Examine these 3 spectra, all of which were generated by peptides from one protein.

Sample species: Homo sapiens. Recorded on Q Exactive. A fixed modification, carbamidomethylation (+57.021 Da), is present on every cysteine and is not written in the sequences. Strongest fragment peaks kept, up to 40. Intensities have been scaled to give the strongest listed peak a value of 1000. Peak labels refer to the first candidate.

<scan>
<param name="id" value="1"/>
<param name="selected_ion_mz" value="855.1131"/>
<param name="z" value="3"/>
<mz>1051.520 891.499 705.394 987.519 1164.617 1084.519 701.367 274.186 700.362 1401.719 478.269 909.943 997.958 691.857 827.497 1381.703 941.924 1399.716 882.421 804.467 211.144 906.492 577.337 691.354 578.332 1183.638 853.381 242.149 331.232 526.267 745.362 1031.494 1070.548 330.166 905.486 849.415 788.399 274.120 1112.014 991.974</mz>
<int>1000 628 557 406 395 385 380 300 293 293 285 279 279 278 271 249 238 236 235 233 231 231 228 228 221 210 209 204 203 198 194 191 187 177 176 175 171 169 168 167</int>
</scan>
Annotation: {"211.14": "b2", "274.12": "internal CL", "330.17": "internal LSE", "331.23": "y3", "478.27": "y4", "526.27": "y9^2", "577.34": "y5", "691.35": "b12-H2O^2", "691.86": "b12-NH3^2", "700.36": "b12^2", "705.39": "y6", "804.47": "y7", "827.50": "y8-CH4SO", "891.50": "y8", "987.52": "y9-CH4SO", "1051.52": "y9", "1070.55": "b9", "1164.62": "y10", "1183.64": "b10", "1381.70": "b12-H2O", "1399.72": "b12"}
Peptide: LPLDKITECLSELCSVQVM(ox)ALK, 99%

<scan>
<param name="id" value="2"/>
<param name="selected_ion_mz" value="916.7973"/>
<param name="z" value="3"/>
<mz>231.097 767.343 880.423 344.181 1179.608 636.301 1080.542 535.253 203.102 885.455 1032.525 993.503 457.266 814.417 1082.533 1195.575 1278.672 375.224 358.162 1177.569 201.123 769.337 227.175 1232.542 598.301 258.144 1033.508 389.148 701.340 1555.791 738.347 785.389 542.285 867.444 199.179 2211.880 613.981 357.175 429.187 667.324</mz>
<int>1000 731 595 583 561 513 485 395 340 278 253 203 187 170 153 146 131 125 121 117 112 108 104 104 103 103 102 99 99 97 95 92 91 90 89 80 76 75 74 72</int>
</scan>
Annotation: {"199.18": "internal II-CO", "201.12": "internal TV", "203.10": "a2", "227.18": "internal II", "231.10": "b2", "258.14": "y2-H2O", "344.18": "b3", "358.16": "internal IED", "375.22": "y3", "389.15": "internal CVE", "457.27": "b4", "535.25": "y4", "636.30": "y5", "701.34": "b6", "767.34": "y6", "814.42": "b7", "867.44": "b8-H2O", "880.42": "y7", "885.46": "b8", "993.50": "y8", "1032.53": "b9", "1080.54": "y9", "1177.57": "b10-H2O", "1179.61": "y10", "1195.58": "b10", "1278.67": "y11"}
Peptide: TEIIEDLAFYSSTVVSLLMTCVEK, 99%

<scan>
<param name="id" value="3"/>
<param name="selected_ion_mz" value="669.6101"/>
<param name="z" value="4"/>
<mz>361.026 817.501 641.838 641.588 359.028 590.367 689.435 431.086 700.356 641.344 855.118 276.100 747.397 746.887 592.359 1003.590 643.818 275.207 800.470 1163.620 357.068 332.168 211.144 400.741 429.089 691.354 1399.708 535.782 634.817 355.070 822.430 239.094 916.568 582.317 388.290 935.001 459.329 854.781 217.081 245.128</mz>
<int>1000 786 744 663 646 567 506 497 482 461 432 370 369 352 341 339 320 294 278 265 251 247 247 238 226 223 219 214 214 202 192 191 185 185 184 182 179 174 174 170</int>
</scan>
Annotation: {"211.14": "b2", "217.08": "internal SE", "275.21": "y2", "388.29": "y3", "400.74": "y7-NH3^2", "459.33": "y4", "535.78": "b9^2", "582.32": "y10^2", "590.37": "y5", "641.34": "y22^4", "641.59": "y22^4 iso1", "641.84": "y22^4 iso2", "689.44": "y6", "691.35": "b12-H2O^2", "700.36": "b12^2", "746.89": "y13^2", "747.40": "y13^2 iso1", "800.47": "y7-NH3", "817.50": "y7", "822.43": "y21^3", "854.78": "y22^3", "855.12": "y22^3 iso1", "916.57": "y8", "1003.59": "y9", "1163.62": "y10", "1399.71": "b12"}
Peptide: LPLDKITECLSELCSVQVMALKK, 99%

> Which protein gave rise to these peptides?
Transportin-3 (TNPO3, Q9Y5L0).

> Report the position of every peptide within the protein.
TEIIEDLAFYSSTVVSLLMTCVEK (167-190), LPLDKITECLSELCSVQVMALK (572-593), LPLDKITECLSELCSVQVMALKK (572-594).

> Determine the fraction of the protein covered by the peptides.
Together they cover 47 out of 923 residues (5%).